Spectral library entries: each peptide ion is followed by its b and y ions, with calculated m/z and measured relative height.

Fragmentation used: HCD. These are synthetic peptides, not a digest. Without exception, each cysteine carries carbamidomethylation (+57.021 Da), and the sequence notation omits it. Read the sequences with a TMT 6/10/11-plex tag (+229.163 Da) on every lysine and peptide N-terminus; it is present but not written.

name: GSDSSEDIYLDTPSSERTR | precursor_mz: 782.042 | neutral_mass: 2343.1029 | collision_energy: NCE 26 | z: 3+
Peak m/z | I(rel) | assignment
175.119 | 12 | y1
216.638 | 8 | y3 2+
276.167 | 4 | y2
287.192 | 4 | b1
324.675 | 3 | y5 2+
368.191 | 3 | y6 2+
374.224 | 3 | b2
416.717 | 16 | y7 2+
432.268 | 4 | y3
467.241 | 62 | y8 2+
489.251 | 22 | b3
524.755 | 3 | y9 2+
576.283 | 9 | b4
581.297 | 3 | y10 2+
648.342 | 1 | y5
662.828 | 3 | y11 2+
663.315 | 14 | b5
719.370 | 18 | y12 2+
735.374 | 3 | y6
776.884 | 3 | y13 2+
792.357 | 11 | b6
832.427 | 12 | y7
907.384 | 100 | b7
928.437 | 5 | y16 2+
933.475 | 11 | y8
1020.468 | 30 | b8
1048.502 | 7 | y9
1085.503 | 3 | b18 2+
1161.586 | 4 | y10
1183.532 | 12 | b9
1296.616 | 3 | b10
1324.649 | 1 | y11
1411.643 | 14 | b11
$$$$

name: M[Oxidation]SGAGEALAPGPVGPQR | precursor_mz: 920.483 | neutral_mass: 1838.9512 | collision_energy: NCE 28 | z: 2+
Peak m/z | I(rel) | assignment
175.119 | 20 | y1
377.206 | 27 | b1
400.230 | 9 | y3
457.252 | 17 | y4
592.296 | 10 | b4
649.318 | 8 | b5
778.360 | 20 | b6
807.447 | 100 | y8
849.397 | 12 | b7
878.484 | 32 | y9
962.481 | 25 | b8
991.568 | 16 | y10
1033.519 | 55 | b9
1062.605 | 27 | y11
1248.670 | 17 | y13
1319.707 | 11 | y14
1376.728 | 19 | y15
1383.714 | 10 | b13
1463.760 | 25 | y16
$$$$

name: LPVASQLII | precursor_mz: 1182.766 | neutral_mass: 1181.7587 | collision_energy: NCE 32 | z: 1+
Peak m/z | I(rel) | assignment
343.254 | 100 | b1
440.307 | 11 | b2
539.375 | 40 | b3
610.413 | 44 | b4
697.445 | 28 | b5
825.503 | 64 | b6
840.519 | 13 | y8
938.587 | 68 | b7
1051.671 | 37 | b8
$$$$

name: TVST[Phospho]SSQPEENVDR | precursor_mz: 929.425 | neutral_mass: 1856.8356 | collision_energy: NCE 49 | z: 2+
Peak m/z | I(rel) | assignment
175.119 | 100 | y1
290.146 | 7 | y2
331.218 | 85 | b1
389.214 | 6 | y3
430.286 | 40 | b2
503.257 | 20 | y4
517.318 | 12 | b3
632.300 | 13 | y5
858.395 | 13 | y7
1073.486 | 3 | y9
1160.518 | 3 | y10
$$$$

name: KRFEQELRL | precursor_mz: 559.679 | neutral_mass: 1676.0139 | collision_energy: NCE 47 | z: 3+
Peak m/z | I(rel) | assignment
132.102 | 14 | y1
288.203 | 100 | y2
401.287 | 45 | y3
510.324 | 27 | b4 2+
574.353 | 14 | b5 2+
638.874 | 52 | b6 2+
658.388 | 9 | y5
695.416 | 44 | b7 2+
934.499 | 11 | y7
$$$$